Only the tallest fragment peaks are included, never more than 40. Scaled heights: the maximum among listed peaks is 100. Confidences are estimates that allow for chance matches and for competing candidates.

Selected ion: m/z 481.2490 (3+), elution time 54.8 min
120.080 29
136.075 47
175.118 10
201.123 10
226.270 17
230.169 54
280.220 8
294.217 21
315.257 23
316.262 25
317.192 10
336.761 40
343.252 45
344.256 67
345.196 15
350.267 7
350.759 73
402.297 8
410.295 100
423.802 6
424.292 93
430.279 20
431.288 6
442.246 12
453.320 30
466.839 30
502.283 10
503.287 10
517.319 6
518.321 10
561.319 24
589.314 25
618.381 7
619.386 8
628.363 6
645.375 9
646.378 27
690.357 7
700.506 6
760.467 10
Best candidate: [TMT6plex]-DPFYEMLAAR
Reliability: near certain
Modified residues: a TMT 6/10/11-plex tag on the N-terminus
Chemical formula: C63[13C]4H101N14[15N]O18S
Calculated monoisotopic mass: 1440.7274 Da
Bond coverage: 8 of 9
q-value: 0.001
Observed mass: 1440.725 Da
Order not fixed by the main ion series: none
Fragment annotation:
y1: 175.12
y3: 317.19
y4: 430.28
y5: 561.32
y6: 690.36
b1: 345.20
b2: 442.25
b3: 589.31
imm. F: 120.08
imm. Y: 136.08
tag ion: 230.17

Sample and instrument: Sample species: Homo sapiens. Sample details: strain: SaOS-2; material: osteosarcoma cells; tmt mix: MST4 overexpression and empty vector control, three replicates each. Digested with trypsin. The instrument was Orbitrap Fusion, and the fragmentation method was HCD.